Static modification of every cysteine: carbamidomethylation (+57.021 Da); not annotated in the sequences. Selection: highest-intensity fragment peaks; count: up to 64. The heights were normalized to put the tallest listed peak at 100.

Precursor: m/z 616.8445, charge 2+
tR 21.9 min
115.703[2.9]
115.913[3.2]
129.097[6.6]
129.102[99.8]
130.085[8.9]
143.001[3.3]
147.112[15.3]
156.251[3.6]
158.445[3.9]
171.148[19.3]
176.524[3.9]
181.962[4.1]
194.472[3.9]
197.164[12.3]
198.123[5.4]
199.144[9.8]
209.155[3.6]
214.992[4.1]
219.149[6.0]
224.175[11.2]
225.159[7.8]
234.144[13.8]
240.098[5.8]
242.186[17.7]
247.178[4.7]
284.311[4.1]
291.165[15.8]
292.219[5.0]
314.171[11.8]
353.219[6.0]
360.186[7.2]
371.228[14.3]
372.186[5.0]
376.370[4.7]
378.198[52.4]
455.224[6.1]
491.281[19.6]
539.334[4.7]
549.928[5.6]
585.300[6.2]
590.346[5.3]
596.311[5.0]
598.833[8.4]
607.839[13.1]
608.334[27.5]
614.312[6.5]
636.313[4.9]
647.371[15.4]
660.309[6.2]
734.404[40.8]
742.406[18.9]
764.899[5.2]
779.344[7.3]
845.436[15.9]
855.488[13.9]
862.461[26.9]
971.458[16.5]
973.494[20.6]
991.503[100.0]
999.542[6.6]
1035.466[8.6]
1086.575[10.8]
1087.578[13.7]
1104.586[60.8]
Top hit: KLEQSGVISGSK - high
Modified residues: none; Molecular formula: C52H93N15O19; Monoisotopic mass: 1231.6772 Da; Error: -2.2 ppm; Intensity explained: 75%; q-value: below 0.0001; Source protein: Transcriptional regulator, AsnC family (Fjoh_0557, A5FMH0); Residues: 49-60; Order not shown by the fragments: none
Explained peaks: y1-H2O+ = 129.102 | y1-NH3+ = 130.085 | y1+ = 147.112 | b2-H2O+ = 224.175 | b2-NH3+ = 225.159 | y2+ = 234.144 | b2+ = 242.186 | y3+ = 291.165 | b3-H2O+ = 353.219 | y4-H2O+ = 360.186 | b3+ = 371.228 | int QSGV = 372.186 | y4+ = 378.198 | y5+ = 491.281 | y6+ = 590.346 | precursor-H2O++ = 607.839 | precursor-NH3++ = 608.334 | y7+ = 647.371 | y8+ = 734.404 | b7+ = 742.406 | y9-NH3+ = 845.436 | b8+ = 855.488 | y9+ = 862.461 | y10-H2O+ = 973.494 | y10+ = 991.503 | b10+ = 999.542 | b11+ = 1086.575 | b11+ isotope = 1087.578 | y11+ = 1104.586

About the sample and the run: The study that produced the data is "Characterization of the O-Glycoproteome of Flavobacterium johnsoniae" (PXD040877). Origin (species): Flavobacterium johnsoniae UW101. Sample details: strain: UW101; extract: SDS-PAGE gel bands, trypsin digest. Peptides were produced with trypsin as the protease. Recorded on Orbitrap Fusion Lumos.